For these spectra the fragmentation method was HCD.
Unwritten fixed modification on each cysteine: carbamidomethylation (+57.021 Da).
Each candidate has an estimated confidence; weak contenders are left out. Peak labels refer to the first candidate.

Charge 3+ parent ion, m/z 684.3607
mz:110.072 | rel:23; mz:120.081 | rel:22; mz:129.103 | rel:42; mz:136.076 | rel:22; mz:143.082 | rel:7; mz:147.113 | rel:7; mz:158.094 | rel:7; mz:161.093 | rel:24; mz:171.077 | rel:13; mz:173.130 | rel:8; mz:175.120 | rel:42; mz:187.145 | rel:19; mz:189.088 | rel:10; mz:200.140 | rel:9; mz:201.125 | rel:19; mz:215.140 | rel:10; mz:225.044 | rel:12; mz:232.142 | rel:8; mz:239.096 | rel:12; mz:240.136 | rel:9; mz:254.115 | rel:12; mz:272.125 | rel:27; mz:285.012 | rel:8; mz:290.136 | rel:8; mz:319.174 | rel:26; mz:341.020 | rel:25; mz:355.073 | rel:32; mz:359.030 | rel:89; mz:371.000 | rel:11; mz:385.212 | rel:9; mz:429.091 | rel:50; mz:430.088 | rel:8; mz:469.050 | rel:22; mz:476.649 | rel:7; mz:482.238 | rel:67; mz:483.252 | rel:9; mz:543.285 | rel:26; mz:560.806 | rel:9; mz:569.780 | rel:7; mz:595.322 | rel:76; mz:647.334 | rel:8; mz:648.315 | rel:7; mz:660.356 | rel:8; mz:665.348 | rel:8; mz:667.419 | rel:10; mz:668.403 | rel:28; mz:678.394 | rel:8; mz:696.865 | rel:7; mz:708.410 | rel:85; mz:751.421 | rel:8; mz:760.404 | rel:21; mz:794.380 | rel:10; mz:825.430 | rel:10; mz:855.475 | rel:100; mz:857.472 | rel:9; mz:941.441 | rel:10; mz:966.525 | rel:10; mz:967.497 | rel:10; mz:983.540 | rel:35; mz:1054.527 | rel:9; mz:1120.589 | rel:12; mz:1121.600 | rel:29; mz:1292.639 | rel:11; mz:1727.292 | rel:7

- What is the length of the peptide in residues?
  It has 18 residues.

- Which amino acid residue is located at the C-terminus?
  Arginine (R).

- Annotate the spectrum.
  m/z 175.120: y1
m/z 232.142: y2
m/z 319.174: y3
m/z 482.238: y4
m/z 595.322: y5
m/z 708.410: y6
m/z 855.475: y7
m/z 983.540: y8
m/z 1120.589: y9
m/z 560.806: y9 2+
m/z 1292.639: y11
m/z 760.404: y13 2+
m/z 189.088: b2
m/z 290.136: b3
m/z 660.356: b6
m/z 158.094: y1-NH3
m/z 171.077: b2-H2O
m/z 272.125: b3-H2O
m/z 385.212: b4-H2O
m/z 161.093: a2
m/z 187.145: internal-TL-CO
m/z 215.140: internal-TL
m/z 110.072: immonium H
m/z 120.081: immonium F
m/z 136.076: immonium Y

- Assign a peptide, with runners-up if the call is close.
  TSTLEKVGDHQFLLYSGR
Posterior probability: 99%

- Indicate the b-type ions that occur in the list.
  b2, b3 and b6.

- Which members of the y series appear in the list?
  y1, y2, y3, y4, y5, y6, y7, y8, y9, y11 and y13.

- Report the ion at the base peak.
  The ion observed at m/z 855.475 is y7. It represents the last 7 residues (FLLYSGR), charge 1+.

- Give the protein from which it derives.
  Uncharacterized protein KIAA2013 (KIAA2013, Q8IYS2), residues 233 to 250.